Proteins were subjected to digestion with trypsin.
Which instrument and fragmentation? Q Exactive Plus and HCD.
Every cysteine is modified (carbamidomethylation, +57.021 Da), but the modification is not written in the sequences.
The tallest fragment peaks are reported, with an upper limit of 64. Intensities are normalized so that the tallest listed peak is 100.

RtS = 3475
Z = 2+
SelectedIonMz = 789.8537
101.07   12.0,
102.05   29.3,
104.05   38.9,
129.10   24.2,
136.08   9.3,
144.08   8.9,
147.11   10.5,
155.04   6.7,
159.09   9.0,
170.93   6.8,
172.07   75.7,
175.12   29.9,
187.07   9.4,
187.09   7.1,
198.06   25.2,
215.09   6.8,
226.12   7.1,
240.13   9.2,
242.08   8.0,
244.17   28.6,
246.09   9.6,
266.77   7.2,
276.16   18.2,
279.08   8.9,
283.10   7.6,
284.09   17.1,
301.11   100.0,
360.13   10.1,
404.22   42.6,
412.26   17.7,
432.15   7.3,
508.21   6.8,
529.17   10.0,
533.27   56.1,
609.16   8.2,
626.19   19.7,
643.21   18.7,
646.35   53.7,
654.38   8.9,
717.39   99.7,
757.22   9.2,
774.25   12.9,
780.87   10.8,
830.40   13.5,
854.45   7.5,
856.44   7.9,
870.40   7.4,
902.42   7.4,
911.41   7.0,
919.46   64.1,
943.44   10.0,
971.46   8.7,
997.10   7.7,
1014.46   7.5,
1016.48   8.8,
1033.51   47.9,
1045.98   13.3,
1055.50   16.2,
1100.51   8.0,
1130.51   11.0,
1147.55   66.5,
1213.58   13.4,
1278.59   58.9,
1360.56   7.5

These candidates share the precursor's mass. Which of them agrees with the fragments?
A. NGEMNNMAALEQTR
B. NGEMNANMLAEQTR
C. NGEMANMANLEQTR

Option A: NGEMNNMAALEQTR. Matched b and y ions: 13 for A, 11 for B and 10 for C.

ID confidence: 0.99
Peak annotations: 101.07 = immonium Q; 102.05 = immonium E; 104.05 = immonium M; 144.08 = a2; 155.04 = b2-NH3; 172.07 = b2; 175.12 = y1; 187.07 = internal GE; 246.09 = internal MN; 276.16 = y2; 283.10 = b3-H2O; 284.09 = b3-NH3; 301.11 = b3; 360.13 = internal MNN; 404.22 = y3; 432.15 = b4; 529.17 = b5-NH3; 533.27 = y4; 643.21 = b6-NH3; 646.35 = y5; 717.39 = y6; 774.25 = b7-NH3; 919.46 = y8; 1016.48 = y9-NH3; 1033.51 = y9; 1130.51 = y10-NH3; 1147.55 = y10; 1278.59 = y11